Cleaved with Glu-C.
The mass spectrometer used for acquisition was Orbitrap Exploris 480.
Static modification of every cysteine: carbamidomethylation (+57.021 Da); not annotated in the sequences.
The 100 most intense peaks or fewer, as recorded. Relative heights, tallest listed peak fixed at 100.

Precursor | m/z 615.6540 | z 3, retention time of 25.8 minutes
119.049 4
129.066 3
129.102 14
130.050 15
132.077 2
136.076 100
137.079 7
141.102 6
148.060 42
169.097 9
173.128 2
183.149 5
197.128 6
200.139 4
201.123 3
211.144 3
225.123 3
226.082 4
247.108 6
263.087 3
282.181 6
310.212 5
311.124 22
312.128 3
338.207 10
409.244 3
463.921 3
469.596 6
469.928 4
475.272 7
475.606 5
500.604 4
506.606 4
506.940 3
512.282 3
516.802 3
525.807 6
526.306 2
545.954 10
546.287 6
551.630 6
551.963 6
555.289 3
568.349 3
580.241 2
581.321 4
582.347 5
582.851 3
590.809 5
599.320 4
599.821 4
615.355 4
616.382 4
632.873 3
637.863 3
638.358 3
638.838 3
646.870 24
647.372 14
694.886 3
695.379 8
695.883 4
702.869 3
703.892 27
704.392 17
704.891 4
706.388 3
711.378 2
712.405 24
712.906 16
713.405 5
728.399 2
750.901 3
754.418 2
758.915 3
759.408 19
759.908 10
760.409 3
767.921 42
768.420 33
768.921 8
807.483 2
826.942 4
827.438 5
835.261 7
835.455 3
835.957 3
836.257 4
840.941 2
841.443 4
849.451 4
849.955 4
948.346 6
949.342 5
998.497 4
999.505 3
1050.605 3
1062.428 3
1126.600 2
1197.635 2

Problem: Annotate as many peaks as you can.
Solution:
136.076: immonium Y
767.921: b13 2+
148.060: y1
768.420: b13 2+ iso1
703.892: b12 2+
646.870: b11 2+
311.124: y2
759.408: b13-NH3 2+
704.392: b12 2+ iso1
130.050: y1-H2O
647.372: b11 2+ iso1
338.207: b3
759.908: b13-NH3 2+ iso1
768.921: b13 2+ iso2
695.379: b12-NH3 2+
137.079: immonium Y iso1
525.807: b9 2+
197.128: a2
310.212: a3
582.347: b10 2+
849.955: b14 2+ iso1
849.451: b14 2+
695.883: b12-NH3 2+ iso1
841.443: b14-NH3 2+ iso1
704.891: b12 2+ iso2
200.139: int. AK
1050.605: b9
638.358: b11-NH3 2+
637.863: b11-H2O 2+
694.886: b12-H2O 2+
760.409: b13-NH3 2+ iso2
582.851: b10 2+ iso1
409.244: b4
758.915: b13-H2O 2+
225.123: b2
516.802: b9-H2O 2+
312.128: y2 iso1
840.941: b14-NH3 2+
526.306: b9 2+ iso1
807.483: b7

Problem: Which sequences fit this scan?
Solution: [Gln->pyro-Glu]-QLIAKNRKDIENQYE (0.99)

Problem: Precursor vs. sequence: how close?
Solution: Calculated m/z: 615.6549; error: -1.4 ppm.

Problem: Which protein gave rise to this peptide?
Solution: Keratin, type I cytoskeletal 9 (KRT9, P35527), residues 332 to 346.

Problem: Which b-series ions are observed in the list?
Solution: b2, b3, b4, b7, b9, b10, b11, b12, b13 and b14.

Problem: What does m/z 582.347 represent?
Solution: You are looking at b10 2+ at m/z 582.347, which corresponds to the first 10 residues (QLIAKNRKDI), charge 2+.